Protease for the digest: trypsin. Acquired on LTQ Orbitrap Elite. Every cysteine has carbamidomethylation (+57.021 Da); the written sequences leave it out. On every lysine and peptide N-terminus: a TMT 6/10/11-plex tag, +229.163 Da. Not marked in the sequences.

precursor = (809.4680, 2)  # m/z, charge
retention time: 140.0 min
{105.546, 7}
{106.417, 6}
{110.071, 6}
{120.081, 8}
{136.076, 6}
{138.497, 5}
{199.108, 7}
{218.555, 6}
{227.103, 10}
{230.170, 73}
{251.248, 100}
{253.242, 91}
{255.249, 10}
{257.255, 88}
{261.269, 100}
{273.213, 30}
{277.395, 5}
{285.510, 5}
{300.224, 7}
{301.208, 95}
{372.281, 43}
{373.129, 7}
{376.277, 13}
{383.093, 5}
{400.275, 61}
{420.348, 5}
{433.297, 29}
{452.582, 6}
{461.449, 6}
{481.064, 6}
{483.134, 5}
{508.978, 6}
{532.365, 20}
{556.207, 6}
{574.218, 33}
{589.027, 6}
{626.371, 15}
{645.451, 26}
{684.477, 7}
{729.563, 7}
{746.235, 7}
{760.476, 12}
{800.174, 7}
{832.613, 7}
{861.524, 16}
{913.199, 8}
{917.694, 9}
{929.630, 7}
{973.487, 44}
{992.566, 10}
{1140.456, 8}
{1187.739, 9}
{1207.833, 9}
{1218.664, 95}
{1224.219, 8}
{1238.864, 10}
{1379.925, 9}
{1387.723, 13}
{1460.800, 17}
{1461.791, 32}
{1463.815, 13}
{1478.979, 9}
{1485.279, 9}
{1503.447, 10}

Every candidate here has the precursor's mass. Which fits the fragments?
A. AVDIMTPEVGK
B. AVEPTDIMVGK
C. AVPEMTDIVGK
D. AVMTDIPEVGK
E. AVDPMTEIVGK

Answer: C, AVPEMTDIVGK. The b and y ion matches total 6 for A, 8 for B, 12 for C, 6 for D and 8 for E.

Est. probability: 99%
Assignments:
mz,ion
230.170,intact tag
273.213,a1
301.208,b1
372.281,a2
376.277,y1
400.275,b2
433.297,y2
532.365,y3
574.218,internal-PEMTD
626.371,b4
645.451,y4
760.476,y5
861.524,y6
973.487,b7
992.566,y7
1218.664,y9